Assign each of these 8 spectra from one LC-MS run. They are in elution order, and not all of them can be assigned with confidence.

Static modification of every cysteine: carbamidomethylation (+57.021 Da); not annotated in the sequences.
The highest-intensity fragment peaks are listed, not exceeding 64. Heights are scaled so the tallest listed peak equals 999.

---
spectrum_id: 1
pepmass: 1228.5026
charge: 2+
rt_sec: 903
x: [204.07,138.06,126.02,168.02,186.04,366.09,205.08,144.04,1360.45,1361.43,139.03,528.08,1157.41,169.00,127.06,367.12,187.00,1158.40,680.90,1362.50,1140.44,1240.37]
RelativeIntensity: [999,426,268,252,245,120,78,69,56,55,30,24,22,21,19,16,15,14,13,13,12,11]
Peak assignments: none made
Top hit: unknown

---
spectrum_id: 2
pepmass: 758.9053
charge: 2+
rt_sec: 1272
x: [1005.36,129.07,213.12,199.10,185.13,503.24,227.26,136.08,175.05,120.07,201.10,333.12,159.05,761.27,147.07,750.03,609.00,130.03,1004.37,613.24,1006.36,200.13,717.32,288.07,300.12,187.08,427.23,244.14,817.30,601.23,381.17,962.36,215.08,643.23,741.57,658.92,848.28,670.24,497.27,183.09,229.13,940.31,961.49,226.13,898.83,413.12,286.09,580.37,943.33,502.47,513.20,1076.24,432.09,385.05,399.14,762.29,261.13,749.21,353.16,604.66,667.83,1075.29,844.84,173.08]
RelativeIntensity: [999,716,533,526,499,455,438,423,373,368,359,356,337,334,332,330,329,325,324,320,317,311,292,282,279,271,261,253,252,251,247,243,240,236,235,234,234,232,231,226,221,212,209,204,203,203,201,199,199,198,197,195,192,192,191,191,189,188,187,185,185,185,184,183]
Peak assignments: {"147.07": "y1 +K", "333.12": "y3 +VS", "432.09": "y4 +V", "1005.36": "y10", "503.24": "y10^2+", "213.12": "b2 +VL", "129.07": "y1-18", "185.13": "a2", "413.12": "a4", "750.03": "p-18^2+", "1006.36": "y10 M+1"}
Top hit: VLLDAPCTGTGVVSK
Assignment confidence: moderate, 75%

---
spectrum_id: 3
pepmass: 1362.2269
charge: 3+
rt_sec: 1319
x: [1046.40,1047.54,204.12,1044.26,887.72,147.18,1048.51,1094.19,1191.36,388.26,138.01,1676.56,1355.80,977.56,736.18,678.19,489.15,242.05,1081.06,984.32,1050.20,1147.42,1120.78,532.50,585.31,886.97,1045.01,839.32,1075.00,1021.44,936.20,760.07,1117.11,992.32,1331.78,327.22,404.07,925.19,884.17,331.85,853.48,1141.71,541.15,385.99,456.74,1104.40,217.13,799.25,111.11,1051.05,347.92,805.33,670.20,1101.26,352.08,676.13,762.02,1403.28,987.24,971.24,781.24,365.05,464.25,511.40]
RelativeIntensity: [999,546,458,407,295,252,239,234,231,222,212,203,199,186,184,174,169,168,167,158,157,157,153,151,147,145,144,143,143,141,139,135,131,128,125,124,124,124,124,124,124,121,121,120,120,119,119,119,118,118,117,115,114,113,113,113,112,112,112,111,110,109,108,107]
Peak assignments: none made
Top hit: no peptide assigned

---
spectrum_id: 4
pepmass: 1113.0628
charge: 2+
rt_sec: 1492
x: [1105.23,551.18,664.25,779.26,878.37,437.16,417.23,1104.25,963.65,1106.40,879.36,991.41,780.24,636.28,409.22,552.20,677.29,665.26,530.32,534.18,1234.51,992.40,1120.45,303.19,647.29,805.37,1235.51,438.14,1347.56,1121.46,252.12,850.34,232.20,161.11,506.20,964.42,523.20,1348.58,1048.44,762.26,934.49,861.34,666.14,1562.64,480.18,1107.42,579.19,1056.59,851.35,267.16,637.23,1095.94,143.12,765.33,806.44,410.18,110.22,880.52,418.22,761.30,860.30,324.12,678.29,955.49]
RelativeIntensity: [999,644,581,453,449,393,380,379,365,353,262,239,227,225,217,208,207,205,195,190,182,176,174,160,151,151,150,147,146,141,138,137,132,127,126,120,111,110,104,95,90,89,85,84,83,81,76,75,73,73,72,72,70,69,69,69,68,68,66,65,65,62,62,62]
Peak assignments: {"765.33": "y6", "878.37": "y7 +L", "232.20": "b3 +GSS", "850.34": "b8", "1048.44": "b10 +TP", "1347.56": "b13 +VLS", "860.30": "y7-18", "861.34": "y7-17", "934.49": "b9-17", "523.20": "a5", "534.18": "b5-17 or y4-17", "551.18": "y4 or b5", "1104.25": "p-18^2+", "851.35": "b8 M+1", "879.36": "y7 M+1", "1348.58": "b13 M+1"}
Top hit: GSSYREGLTPVLSLLTECSR
Assignment confidence: low, 60%

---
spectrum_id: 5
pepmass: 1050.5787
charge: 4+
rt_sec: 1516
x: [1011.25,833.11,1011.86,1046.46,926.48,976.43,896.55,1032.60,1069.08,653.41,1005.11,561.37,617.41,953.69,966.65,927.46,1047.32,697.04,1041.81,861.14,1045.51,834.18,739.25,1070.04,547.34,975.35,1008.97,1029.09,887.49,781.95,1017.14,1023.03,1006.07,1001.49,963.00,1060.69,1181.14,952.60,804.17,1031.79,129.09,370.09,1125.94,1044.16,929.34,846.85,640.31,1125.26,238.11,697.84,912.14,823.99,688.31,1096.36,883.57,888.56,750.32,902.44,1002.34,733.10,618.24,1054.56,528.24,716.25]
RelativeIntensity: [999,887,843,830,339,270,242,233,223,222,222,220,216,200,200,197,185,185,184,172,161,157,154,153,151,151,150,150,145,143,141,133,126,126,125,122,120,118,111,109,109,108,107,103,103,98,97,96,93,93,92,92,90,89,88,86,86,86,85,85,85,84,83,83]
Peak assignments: none made
Top hit: unidentified

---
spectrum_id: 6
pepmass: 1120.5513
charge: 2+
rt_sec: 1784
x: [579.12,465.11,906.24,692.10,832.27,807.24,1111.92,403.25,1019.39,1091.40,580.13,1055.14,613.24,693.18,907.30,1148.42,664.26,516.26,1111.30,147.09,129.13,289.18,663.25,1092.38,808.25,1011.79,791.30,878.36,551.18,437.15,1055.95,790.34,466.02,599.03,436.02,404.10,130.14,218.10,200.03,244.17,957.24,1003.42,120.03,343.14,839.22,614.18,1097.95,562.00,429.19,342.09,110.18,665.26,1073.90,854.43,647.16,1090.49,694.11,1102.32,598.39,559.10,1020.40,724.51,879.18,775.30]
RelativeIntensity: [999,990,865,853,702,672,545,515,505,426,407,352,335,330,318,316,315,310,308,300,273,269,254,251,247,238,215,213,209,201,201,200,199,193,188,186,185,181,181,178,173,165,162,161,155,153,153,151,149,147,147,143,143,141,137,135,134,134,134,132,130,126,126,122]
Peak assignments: none made
Top hit: unassigned

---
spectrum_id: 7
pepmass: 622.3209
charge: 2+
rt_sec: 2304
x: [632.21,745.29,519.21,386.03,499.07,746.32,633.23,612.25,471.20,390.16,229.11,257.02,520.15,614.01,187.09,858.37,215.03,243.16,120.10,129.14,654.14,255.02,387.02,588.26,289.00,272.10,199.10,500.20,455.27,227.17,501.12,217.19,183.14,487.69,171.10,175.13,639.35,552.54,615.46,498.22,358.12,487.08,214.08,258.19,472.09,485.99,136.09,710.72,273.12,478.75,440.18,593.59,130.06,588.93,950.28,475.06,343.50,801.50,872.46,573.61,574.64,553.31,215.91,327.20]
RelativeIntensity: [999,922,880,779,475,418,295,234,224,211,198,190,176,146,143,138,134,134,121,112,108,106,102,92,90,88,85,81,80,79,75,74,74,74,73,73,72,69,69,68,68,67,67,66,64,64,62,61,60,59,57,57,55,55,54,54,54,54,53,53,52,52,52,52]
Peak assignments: none made
Top hit: unknown

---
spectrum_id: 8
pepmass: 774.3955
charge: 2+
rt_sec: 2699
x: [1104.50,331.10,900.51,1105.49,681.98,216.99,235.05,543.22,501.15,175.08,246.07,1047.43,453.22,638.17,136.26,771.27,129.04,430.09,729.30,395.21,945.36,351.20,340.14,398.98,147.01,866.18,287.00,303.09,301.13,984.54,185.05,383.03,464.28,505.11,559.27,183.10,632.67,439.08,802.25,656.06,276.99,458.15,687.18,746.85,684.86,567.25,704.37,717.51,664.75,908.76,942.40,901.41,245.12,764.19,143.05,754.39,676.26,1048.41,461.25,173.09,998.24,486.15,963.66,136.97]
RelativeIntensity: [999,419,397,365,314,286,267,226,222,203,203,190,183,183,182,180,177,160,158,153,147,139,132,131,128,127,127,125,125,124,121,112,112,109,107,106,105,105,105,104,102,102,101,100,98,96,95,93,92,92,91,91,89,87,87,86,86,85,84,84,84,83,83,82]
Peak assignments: none made
Top hit: unassigned

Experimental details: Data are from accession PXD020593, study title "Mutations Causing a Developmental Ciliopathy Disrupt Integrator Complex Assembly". Species listed for the study: Drosophila melanogaster and Homo sapiens. The proteins had been digested by trypsin. Mass spectrometer used: Orbitrap Fusion. Fragment tolerance: 0.5 m/z.